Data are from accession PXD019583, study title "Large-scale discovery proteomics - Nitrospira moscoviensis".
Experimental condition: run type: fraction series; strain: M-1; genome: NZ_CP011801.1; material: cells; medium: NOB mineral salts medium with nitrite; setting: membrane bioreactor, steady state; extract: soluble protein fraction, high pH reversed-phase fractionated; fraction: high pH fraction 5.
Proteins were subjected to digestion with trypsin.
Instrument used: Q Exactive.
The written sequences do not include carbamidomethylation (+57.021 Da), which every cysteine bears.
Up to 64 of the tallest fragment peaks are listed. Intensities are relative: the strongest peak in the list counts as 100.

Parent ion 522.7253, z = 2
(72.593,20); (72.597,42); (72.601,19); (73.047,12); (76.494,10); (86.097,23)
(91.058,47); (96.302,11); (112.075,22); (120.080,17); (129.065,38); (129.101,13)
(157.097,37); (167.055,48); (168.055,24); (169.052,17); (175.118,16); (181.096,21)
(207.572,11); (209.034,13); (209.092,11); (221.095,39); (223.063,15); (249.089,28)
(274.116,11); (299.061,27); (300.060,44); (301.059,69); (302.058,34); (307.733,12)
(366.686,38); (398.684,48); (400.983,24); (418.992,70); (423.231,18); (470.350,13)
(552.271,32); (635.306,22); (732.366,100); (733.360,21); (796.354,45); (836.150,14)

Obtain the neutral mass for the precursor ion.
Using (m/z − 1.00728) × 2, the mass is 1043.436 Da.

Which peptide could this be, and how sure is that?
1. M(ox)TPM(ox)ETFR, probability 0.99

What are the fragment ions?
mz,ion
175.118,y1+
423.231,y3+
552.271,y4+
796.354,y6+
398.684,y6++
249.089,b2+
635.306,y5-CH4SO+
732.366,y6-CH4SO+
366.686,y6-CH4SO++
221.095,a2+
120.080,imm. F

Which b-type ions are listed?
b2.

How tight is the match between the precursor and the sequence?
The error is -5.3 ppm, given a calculated m/z of 522.7281.